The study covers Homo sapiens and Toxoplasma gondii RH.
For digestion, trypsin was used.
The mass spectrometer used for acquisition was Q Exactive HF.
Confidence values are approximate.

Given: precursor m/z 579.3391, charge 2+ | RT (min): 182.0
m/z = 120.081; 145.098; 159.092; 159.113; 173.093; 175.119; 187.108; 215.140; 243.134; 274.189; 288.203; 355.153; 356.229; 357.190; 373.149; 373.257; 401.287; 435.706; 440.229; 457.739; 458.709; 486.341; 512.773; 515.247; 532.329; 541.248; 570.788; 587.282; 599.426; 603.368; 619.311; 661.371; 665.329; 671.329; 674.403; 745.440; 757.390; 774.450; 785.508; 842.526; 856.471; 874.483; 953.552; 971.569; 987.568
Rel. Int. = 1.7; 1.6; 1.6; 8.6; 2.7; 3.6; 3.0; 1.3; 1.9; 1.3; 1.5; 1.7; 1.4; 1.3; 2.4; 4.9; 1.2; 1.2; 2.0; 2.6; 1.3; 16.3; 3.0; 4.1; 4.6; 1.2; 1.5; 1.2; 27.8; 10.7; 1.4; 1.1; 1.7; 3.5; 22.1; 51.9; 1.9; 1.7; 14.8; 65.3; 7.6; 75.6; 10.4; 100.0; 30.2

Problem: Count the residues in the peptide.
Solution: 10 residues long.

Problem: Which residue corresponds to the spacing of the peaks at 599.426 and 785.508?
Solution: The gap is 186.082, which matches tryptophan (W), residue mass 186.079.

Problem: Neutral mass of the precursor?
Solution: Neutral mass: 1156.664 Da; formula: (m/z − 1.00728) × 2.

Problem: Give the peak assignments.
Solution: Imm-W = 159.092, a2 = 159.113, y1 = 175.119, b2 = 187.108, y2 = 274.189, y3-NH3 = 356.229, internal-GWI = 357.190, internal-EGW = 373.149, y3 = 373.257, y4 = 486.341, y5 = 599.426, y6 = 785.508, y7 = 842.526, y8-H2O = 953.552, y8 = 971.569

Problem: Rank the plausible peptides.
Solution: SVEGWIIVVR 0.99
Likely co-fragmented peptide: TAIEAAAMLLR, charge 2, m/z 580.33; its peaks: b2 = 173.093, y2 = 288.203, y3 = 401.287, y4 = 532.329, y5 = 603.368, y6 = 674.403, y7 = 745.440, y8 = 874.483, y9 = 987.568